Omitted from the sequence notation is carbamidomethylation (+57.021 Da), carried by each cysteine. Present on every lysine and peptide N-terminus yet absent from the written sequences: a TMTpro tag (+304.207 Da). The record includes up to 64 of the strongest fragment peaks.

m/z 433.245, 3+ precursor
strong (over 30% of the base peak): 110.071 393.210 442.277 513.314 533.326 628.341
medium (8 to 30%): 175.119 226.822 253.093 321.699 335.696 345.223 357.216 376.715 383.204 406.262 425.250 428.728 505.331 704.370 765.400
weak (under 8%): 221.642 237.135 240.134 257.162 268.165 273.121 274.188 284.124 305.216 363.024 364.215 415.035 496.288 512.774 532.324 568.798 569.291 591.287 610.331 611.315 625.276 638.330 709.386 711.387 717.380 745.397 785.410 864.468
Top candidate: EVHDAPAVR
Reliability: 99%
PTMs: only the fixed ones
Formula: C50[13C]7H93N15[15N]2O17
Matched intensity: 84%
Residues the ladder does not order: none
Interpreted peaks:
ion	m/z
immonium H	110.071
y1	175.119
y4++	221.642
internal-VH	237.135
internal-APA	240.134
internal-HD	253.093
y5++	257.162
internal-PAV	268.165
y2	274.188
internal-DAP	284.124
tag ion	305.216
b3++	335.696
y3	345.223
y7++	383.204
b4++	393.210
a1	406.262
y4-NH3	425.250
b5++	428.728
y4	442.277
y5-NH3	496.288
a2	505.331
b7++	512.774
y5	513.314
b2	533.326
y6-H2O	610.331
y6-NH3	611.315
y6	628.341
y7	765.400
b4	785.410
y8	864.468

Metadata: Proteins were subjected to digestion with trypsin. Instrument: Orbitrap Fusion Lumos.